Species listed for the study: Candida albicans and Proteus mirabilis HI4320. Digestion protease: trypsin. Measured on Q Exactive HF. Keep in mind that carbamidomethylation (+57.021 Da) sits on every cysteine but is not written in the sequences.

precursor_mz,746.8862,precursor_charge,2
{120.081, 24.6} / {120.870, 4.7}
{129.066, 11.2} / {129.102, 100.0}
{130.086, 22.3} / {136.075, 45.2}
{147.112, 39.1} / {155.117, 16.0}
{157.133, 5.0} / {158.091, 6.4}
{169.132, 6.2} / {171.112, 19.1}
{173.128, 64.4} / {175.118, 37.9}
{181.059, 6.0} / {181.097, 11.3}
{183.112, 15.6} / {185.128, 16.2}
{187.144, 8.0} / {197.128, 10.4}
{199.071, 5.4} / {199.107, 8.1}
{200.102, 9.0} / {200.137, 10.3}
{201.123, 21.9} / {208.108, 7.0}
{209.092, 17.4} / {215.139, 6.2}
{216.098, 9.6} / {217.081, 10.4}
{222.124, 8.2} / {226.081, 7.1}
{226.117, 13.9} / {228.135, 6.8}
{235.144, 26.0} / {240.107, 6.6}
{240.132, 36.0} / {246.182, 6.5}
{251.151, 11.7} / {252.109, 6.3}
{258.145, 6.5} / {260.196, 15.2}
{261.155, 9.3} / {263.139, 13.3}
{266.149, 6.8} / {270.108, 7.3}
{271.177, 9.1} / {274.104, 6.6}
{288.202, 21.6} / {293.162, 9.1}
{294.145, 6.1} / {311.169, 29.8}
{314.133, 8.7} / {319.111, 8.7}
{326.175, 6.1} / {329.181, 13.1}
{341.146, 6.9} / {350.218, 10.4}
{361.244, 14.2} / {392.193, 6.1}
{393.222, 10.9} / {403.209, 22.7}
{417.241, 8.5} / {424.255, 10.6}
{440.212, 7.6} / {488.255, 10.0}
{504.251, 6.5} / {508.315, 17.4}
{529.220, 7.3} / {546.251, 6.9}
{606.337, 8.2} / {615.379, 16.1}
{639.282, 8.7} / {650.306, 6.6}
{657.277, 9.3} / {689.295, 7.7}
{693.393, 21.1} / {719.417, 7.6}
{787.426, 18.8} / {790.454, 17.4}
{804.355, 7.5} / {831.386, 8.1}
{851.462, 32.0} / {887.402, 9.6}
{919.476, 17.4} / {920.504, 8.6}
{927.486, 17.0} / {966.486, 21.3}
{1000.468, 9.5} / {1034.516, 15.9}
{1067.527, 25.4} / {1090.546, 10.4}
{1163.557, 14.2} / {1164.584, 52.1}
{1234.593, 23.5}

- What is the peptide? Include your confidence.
  LSQPTDGTGQFTLK
Chance of being right: 99%

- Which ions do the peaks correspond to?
  147.11  y1 +K
260.20  y2 +L
361.24  y3 +T
508.32  y4 +F
693.39  y6 +GQ
851.46  y8 +GT
966.49  y9 +D
1067.53  y10 +T
1164.58  y11 +P
201.12  b2 +LS
329.18  b3 +Q
129.10  y1-H2O
130.09  y1-NH3
183.11  b2-H2O
311.17  b3-H2O
173.13  a2
216.10  int GTG
274.10  int TDG
314.13  int PTD
529.22  int PTDGTG
120.08  immonium F

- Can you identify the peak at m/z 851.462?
  The ion observed at m/z 851.462 is y8. It represents the last 8 residues (GTGQFTLK), charge 1+.